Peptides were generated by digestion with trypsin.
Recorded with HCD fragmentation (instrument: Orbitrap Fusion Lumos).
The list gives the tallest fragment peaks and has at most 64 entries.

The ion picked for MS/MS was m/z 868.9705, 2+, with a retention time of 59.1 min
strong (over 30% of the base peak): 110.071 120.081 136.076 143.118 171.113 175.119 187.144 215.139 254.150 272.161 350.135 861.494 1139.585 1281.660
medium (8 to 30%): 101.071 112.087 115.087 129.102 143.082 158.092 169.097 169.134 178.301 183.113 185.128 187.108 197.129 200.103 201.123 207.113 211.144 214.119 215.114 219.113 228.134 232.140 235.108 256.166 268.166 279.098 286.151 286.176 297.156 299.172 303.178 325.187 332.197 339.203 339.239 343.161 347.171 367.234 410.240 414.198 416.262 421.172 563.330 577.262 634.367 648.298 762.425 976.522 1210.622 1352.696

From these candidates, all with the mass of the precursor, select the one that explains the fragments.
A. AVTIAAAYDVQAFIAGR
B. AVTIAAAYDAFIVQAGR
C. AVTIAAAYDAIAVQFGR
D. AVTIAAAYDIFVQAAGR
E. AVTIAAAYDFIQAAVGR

A

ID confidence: confident, 99%
Fragment matches:
- 101.071: Imm-Q
- 112.087: Imm-R-NH3
- 115.087: AA-CO internal
- 120.081: Imm-F
- 136.076: Imm-Y
- 143.082: AA internal
- 143.118: a2
- 158.092: y1-NH3
- 171.113: b2
- 175.119: y1
- 183.113: VT-H2O internal
- 185.128: IA internal
- 187.144: TI-CO internal
- 197.129: TI-H2O internal
- 200.103: QA internal
- 201.123: VT internal
- 207.113: AY-CO internal
- 214.119: AAA internal
- 215.114: y2-NH3
- 215.139: TI internal
- 219.113: AF internal
- 228.134: VQ internal
- 232.140: y2
- 235.108: AY internal
- 254.150: b3-H2O
- 256.166: IAA internal
- 268.166: TIA-H2O internal
- 272.161: b3
- 279.098: YD internal
- 286.151: y3-NH3
- 286.176: TIA internal
- 299.172: VQA internal
- 303.178: y3
- 332.197: AFI internal
- 343.161: DVQ internal
- 347.171: QAF internal
- 350.135: AYD internal
- 367.234: b4-H2O
- 414.198: DVQA internal
- 416.262: y4
- 421.172: AAYD internal
- 563.330: y5
- 634.367: y6
- 762.425: y7
- 861.494: y8
- 976.522: y9
- 1139.585: y10
- 1210.622: y11
- 1281.660: y12
- 1352.696: y13